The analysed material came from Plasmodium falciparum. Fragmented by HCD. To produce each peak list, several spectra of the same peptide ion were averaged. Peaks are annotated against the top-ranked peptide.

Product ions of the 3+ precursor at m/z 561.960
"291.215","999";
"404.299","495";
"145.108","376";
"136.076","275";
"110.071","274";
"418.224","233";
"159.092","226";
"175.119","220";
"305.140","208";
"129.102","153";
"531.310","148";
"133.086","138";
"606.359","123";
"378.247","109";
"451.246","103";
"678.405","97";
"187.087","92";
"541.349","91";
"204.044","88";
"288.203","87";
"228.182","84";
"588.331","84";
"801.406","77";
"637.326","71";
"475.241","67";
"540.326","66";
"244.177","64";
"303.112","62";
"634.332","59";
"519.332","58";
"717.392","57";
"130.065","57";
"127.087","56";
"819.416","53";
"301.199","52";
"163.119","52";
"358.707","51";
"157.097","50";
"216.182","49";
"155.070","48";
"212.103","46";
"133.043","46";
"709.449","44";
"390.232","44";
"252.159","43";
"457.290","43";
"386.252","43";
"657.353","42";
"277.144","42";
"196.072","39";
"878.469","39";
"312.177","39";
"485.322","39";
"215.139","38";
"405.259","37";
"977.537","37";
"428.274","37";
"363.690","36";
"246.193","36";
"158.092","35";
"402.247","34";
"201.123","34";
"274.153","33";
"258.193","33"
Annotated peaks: Imm-C(cam) (133.043); tag ion (145.108); a_1 (277.144); y_1 (291.215); b_1 (305.140); y_5-18^2 (358.707); a_2 (390.232); y_2 (404.299); b_2 (418.224); y_3 (519.332); b_3 (531.310); b_4 (588.331); y_4 (606.359); b_5-18 (657.353); y_5-17 (717.392); b_7-18 (801.406); b_7 (819.416)
Likeliest peptide: (itraq4)-C(cam)IIGSSGMQSDIK(itraq4)
Conf.: very high
Alternatives: none found
PTMs: an iTRAQ 4-plex tag on the N-terminus, carbamidomethylation on C1 and an iTRAQ 4-plex tag on K13 | Theoretical neutral mass: 1682.8575 Da | Intensity explained: 47% | Order not shown by the fragments: S5-G7, M8-Q9